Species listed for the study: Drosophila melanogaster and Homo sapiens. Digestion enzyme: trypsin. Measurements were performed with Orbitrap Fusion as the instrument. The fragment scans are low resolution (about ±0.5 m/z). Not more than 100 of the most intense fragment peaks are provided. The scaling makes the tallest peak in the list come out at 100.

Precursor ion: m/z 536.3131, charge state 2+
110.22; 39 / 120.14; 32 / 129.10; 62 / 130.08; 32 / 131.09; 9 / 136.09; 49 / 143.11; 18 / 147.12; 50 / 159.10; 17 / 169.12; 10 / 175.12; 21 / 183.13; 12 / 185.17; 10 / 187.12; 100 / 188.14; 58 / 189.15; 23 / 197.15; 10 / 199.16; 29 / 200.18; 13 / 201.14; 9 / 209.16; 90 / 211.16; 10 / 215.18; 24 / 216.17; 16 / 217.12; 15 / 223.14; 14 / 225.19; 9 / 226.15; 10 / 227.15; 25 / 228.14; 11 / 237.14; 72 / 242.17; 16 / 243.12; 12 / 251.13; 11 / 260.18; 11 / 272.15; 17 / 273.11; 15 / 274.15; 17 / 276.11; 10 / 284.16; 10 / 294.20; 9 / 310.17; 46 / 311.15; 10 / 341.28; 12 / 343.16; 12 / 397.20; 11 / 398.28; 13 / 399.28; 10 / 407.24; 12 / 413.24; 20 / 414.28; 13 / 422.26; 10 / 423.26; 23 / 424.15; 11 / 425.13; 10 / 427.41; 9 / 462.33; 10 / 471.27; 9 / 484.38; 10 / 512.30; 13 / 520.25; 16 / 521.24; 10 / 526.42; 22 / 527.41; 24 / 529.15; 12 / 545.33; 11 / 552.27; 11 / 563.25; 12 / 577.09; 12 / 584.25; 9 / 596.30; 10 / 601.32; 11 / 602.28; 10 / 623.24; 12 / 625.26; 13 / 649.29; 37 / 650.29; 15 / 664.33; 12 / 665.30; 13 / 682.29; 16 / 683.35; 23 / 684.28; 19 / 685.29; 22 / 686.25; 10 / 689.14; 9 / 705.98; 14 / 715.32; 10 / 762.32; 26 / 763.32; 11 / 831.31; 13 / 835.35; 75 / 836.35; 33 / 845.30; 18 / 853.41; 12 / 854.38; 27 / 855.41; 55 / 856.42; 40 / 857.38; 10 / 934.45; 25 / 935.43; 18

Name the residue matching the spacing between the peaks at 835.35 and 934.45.
Spacing 99.10 -> valine (V), residue mass 99.07.

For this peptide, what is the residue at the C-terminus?
Lysine (K)

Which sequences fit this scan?
1) HVGLLEIYK (confident, 99%)

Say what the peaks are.
- a2, 209.16
- y7, 835.35
- b2, 237.14
- y1-H2O, 129.10
- y1, 147.12
- Imm-Y, 136.09
- y2, 310.17
- b6, 649.29
- y7 isotope, 836.35
- b7, 762.32
- y8, 934.45
- p-H2O 2+, 527.41
- y3, 423.26
- y8 isotope, 935.43
- b5, 520.25
- b6 isotope, 650.29
- y5, 665.30
- b4, 407.24
- y4, 552.27
- b7 isotope, 763.32
- b3-H2O, 276.11
- b3, 294.20

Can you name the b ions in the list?
b2, b3, b4, b5, b6 and b7.

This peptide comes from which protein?
Double-strand break repair protein (mre11, Q9XYZ4, Drosophila melanogaster), residues 296 to 304.

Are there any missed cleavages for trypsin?
Zero missed sites.

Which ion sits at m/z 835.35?
The peak at m/z 835.35 comes from y7, that is, the last 7 residues (GLLEIYK), charge 1+.